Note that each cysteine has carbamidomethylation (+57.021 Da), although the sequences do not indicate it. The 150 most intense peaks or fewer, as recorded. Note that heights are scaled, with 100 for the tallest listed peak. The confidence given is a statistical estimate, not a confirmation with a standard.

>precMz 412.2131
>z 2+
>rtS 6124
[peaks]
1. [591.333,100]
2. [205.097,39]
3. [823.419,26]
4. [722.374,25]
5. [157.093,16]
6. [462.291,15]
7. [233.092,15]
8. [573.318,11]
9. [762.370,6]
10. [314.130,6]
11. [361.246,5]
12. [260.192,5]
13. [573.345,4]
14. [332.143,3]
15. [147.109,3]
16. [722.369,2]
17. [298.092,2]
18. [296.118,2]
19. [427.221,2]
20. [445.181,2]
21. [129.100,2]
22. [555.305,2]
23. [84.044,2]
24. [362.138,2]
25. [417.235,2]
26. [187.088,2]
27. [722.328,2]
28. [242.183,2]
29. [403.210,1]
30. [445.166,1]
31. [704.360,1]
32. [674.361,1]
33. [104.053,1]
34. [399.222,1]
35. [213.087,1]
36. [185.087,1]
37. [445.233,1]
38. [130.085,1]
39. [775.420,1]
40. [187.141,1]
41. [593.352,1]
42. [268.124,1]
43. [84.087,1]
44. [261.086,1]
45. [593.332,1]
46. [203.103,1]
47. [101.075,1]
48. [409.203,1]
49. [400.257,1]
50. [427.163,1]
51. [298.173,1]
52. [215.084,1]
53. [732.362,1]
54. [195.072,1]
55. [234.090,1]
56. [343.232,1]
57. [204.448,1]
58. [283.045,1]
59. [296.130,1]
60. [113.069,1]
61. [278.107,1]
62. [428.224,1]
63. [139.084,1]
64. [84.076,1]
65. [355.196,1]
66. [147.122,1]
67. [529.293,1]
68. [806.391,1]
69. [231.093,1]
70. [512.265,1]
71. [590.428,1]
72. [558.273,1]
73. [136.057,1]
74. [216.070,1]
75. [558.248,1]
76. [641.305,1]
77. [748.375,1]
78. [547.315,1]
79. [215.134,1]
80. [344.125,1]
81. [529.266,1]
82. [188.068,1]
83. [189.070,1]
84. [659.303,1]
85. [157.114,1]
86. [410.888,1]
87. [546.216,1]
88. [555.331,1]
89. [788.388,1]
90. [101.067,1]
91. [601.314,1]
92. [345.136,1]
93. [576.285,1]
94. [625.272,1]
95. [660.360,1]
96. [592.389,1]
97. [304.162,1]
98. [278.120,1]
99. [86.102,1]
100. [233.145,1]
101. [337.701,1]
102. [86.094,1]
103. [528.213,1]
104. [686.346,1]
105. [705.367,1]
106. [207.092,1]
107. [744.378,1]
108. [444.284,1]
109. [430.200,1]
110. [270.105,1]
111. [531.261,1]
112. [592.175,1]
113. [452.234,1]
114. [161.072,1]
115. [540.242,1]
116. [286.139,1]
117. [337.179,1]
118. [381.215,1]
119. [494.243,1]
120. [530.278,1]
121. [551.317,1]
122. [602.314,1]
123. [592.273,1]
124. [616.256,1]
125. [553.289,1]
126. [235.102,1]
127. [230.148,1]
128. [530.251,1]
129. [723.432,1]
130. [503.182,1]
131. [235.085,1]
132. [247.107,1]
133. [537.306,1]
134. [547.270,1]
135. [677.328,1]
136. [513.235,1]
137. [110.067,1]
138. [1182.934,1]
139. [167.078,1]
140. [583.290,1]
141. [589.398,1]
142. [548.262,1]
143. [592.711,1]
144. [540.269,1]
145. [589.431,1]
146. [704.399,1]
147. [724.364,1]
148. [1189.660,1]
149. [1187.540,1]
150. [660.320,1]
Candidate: TMETTLK (0.99)
Modifications: none | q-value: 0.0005 | Source protein: RNA polymerase sigma factor RpoD (rpoD, P55993) | Residues: 330-336 | Organism: Helicobacter pylori | Precursor neutral mass: 822.412 Da | Residues the ladder does not order: none
Matched peaks: 84.044 is imm E-H2O, 86.094 is imm L/I, 104.053 is imm M, 129.100 is y1-H2O, 130.085 is y1-NH3, 203.103 is TT internal, 205.097 is a2, 215.084 is b2-H2O, 233.092 is b2, 260.192 is y2, 332.143 is ETT internal, 343.232 is y3-H2O, 344.125 is b3-H2O, 361.246 is y3, 362.138 is b3, 403.210 is p-H2O²⁺, 444.284 is y4-H2O, 445.181 is b4-H2O, 462.291 is y4, 546.216 is b5-H2O, 573.318 is y5-H2O, 591.333 is y5, 659.303 is b6-H2O, 677.328 is b6, 704.360 is y6-H2O, 705.367 is y6-H2O+i, 722.374 is y6, 823.419 is p

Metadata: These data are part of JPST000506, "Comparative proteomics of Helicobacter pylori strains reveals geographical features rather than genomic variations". The sample: organism: Helicobacter pylori. The protease used was trypsin.